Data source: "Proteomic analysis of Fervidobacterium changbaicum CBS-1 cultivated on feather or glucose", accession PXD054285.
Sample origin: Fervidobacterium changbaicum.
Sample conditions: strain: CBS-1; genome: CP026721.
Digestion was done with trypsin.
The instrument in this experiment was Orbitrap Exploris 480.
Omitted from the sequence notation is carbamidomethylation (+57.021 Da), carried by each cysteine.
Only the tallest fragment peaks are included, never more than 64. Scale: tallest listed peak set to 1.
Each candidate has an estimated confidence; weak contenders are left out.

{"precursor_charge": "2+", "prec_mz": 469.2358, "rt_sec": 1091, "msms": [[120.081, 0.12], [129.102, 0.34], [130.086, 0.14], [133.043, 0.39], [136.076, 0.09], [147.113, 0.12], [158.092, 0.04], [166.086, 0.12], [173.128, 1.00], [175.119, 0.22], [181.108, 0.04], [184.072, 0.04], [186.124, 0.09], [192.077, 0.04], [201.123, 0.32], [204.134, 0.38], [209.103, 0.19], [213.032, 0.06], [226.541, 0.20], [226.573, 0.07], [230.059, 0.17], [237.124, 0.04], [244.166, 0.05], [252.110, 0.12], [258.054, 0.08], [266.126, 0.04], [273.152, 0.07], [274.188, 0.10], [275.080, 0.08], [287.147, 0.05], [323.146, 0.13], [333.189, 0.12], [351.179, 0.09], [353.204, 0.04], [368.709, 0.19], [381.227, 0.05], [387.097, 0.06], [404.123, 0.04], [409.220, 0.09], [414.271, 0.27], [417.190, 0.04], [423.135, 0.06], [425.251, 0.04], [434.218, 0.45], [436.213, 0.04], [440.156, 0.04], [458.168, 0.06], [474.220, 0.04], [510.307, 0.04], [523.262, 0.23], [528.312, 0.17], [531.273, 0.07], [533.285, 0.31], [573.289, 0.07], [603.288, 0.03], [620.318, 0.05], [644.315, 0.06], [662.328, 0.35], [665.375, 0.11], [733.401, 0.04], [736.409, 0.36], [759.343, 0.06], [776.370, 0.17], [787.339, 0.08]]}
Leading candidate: AHGHAVQAF [moderate, 75%]
Ions assigned: {"120.08": "Imm-F", "166.09": "y1", "181.11": "a2", "209.10": "b2", "237.12": "y2", "266.13": "b3", "287.15": "b6++", "351.18": "b7++", "474.22": "b5", "573.29": "b6"}